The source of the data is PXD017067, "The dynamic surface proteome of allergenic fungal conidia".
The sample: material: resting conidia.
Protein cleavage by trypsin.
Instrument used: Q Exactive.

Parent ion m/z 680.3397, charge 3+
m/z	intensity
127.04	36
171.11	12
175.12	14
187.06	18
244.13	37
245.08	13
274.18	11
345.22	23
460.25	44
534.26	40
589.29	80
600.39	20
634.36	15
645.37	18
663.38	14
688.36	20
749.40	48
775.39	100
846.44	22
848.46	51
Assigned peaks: 171.11 -> b2; 175.12 -> y1; 245.08 -> internal DE; 274.18 -> y2; 345.22 -> y3; 460.25 -> y4; 589.29 -> y5; 634.36 -> b6; 688.36 -> y6; 749.40 -> b7; 775.39 -> y7; 846.44 -> y8; 848.46 -> b8
Peptide: VAVHQVDVTDEASVEDAVR
Confidence: high
Runners-up: -
Modifications: none
Error: +0.3 ppm
Share of listed intensity explained: 71%
Bonds covered: 12 of 18
Source protein: Oxidoreductase, short-chain dehydrogenase/reductase family, putative (AFUB_062060, B0Y2J7)
Residues: 60-78
Measured neutral mass: 2037.997 Da